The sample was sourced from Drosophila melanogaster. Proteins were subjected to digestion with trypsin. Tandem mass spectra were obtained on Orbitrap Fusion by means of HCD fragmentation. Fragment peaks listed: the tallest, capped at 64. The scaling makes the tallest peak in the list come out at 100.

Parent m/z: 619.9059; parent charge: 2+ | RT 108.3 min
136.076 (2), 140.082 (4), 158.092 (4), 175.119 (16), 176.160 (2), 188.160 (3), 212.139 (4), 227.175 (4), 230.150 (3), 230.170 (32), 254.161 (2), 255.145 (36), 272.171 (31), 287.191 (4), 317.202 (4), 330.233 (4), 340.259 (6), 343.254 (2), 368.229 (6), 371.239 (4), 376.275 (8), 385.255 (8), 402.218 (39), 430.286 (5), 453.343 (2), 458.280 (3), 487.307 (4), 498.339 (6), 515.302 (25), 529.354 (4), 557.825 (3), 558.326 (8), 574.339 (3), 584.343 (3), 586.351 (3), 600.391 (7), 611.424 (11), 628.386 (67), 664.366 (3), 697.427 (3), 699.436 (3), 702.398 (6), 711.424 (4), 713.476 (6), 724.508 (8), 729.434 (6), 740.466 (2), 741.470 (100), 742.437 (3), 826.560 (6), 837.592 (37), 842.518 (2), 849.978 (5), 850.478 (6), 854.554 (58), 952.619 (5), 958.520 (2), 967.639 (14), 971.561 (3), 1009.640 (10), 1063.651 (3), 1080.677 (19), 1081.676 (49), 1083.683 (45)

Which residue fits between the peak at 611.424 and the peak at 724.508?
The two peaks differ by 113.084; this matches leucine or isoleucine (L/I), residue mass 113.084.

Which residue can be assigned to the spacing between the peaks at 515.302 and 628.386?
The residue matching the gap of 113.084 is leucine or isoleucine (L/I), residue mass 113.084.

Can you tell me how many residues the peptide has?
Its length is 9 residues.

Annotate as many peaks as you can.
175.119 → y1
272.171 → y2
385.255 → y3
498.339 → y4
611.424 → y5
724.508 → y6
837.592 → y7
952.619 → y8
287.191 → b1
402.218 → b2
515.302 → b3
628.386 → b4
741.470 → b5
854.554 → b6
967.639 → b7
158.092 → y1-NH3
254.161 → y2-H2O
255.145 → y2-NH3
368.229 → y3-NH3
487.307 → a3
600.391 → a4
713.476 → a5
826.560 → a6
227.175 → int LI
340.259 → int LIL
453.343 → int LILI
230.170 → intact tag

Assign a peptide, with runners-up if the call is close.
{"[TMT6plex]-GDLILIIPR": "confident"}

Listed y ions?
y1, y2, y3, y4, y5, y6, y7 and y8.

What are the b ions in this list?
b1, b2, b3, b4, b5, b6 and b7.

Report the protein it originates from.
Unconventional myosin IC (Myo61F, Q23979), residues 966 to 974; it is shared, with other genes numbering 1.

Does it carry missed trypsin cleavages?
Missed cleavages: none.